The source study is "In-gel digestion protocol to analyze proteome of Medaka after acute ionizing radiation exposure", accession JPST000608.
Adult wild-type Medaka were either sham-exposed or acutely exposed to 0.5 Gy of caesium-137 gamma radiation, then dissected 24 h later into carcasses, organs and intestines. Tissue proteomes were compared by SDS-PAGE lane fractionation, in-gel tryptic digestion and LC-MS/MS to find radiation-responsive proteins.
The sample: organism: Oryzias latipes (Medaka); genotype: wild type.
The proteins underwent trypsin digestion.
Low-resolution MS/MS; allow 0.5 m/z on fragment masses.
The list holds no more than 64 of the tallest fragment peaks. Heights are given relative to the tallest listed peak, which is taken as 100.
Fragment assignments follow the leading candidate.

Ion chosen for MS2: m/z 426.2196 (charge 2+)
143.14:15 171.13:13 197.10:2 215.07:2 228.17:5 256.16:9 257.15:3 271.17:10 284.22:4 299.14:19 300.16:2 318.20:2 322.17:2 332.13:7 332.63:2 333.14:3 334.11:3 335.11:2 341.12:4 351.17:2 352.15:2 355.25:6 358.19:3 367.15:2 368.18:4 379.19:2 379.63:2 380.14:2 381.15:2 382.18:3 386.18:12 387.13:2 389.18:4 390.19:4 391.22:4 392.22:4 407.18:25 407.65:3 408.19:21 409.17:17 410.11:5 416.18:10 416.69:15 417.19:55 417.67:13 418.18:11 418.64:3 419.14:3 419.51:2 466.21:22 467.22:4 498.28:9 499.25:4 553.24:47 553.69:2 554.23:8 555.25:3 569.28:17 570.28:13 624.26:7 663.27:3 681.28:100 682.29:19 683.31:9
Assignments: a_2 (143.14), b_2 (171.13), b_3 (228.17), a_4 (271.17), b_4 (299.14), y_2 (322.17), y_7++ (341.12), a_5 (358.19), b_5-H2O (368.18), b_5 (386.18), b_5 isotope (387.13), y_3-H2O (391.22), y_3 (409.17), y_3 isotope (410.11), parent-H2O++ (417.19), y_4 (466.21), y_4 isotope (467.22), y_5 (553.24), y_6 (624.26), y_7-H2O (663.27), y_7 (681.28), y_7 isotope (682.29)
Sequences that fit:
#1 GIGASGSFR - 99%
Elemental formula: C36H58N12O12; Precursor mass error: -5.9 ppm; Bond coverage: 6 of 8; Neutral mass: 850.425 Da